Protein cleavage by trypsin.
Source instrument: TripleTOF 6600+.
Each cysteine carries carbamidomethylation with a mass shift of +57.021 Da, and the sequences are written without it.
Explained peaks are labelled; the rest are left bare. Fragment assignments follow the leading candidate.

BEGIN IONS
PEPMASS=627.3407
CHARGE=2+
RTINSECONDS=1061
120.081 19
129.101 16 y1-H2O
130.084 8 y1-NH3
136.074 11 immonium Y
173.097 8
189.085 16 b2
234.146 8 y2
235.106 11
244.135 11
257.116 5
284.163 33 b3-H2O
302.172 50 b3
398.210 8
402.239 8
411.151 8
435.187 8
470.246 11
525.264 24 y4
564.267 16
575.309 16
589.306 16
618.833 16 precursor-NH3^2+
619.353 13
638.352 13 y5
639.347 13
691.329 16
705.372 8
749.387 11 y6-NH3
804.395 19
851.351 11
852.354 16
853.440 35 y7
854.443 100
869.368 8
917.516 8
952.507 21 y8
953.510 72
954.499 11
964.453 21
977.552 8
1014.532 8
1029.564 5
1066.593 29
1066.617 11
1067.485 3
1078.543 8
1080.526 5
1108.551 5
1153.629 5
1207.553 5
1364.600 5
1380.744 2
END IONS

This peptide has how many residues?
The peptide is 11 residues long.

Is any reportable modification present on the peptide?
No, there is none to report.

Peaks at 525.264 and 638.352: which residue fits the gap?
That is a gap of 113.088, so it matches leucine or isoleucine (L/I) (residue mass 113.084).

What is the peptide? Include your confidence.
1. TSIVSQLQYSK (99%)

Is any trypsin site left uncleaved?
None were missed.

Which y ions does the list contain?
y2, y4, y5, y7 and y8.